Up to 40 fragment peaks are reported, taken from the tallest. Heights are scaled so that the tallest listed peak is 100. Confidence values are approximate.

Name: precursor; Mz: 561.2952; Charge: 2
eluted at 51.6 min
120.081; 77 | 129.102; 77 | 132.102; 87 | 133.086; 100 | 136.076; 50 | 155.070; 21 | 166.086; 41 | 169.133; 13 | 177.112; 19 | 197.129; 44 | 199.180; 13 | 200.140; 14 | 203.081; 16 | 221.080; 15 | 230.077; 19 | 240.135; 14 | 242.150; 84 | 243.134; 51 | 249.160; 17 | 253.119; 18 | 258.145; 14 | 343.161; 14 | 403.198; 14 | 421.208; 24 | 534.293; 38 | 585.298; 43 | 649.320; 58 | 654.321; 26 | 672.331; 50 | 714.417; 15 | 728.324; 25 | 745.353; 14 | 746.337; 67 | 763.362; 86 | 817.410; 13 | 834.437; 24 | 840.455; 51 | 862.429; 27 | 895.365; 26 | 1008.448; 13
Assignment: KEYLDNVQL
Certainty: 99%
Elemental formula: C50H80N12O17
Theoretical neutral mass: 1120.5764 Da
Precursor error: -0.5 ppm
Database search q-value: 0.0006
Protein match: ATP-binding cassette sub-family D member 3 (ABCD3, P28288)
Location: 543-551
Species: Homo sapiens
Precursor neutral mass: 1120.576 Da
Order not fixed by the main ion series: K1-E2
Peak identities: {"y1": 132.102, "imm. Y": 136.076, "b2-18": 240.135, "y2-18": 242.150, "y2-17": 243.134, "b2": 258.145, "int(LDN)": 343.161, "b3-18": 403.198, "b3": 421.208, "b4": 534.293, "b5": 649.320, "b6-18": 745.353, "b6-17": 746.337, "b6": 763.362, "a7": 834.437, "b7": 862.429}

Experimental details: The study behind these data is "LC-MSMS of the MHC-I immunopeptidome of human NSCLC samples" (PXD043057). Taxon: Homo sapiens. Sample conditions: material: lung tumor tissue; clinical group: non-small cell lung carcinoma; extract: MHC class I immunoprecipitation (W6/32), eluted peptides. Digestion: none; peptides measured without protease treatment. MS used: orbitrap.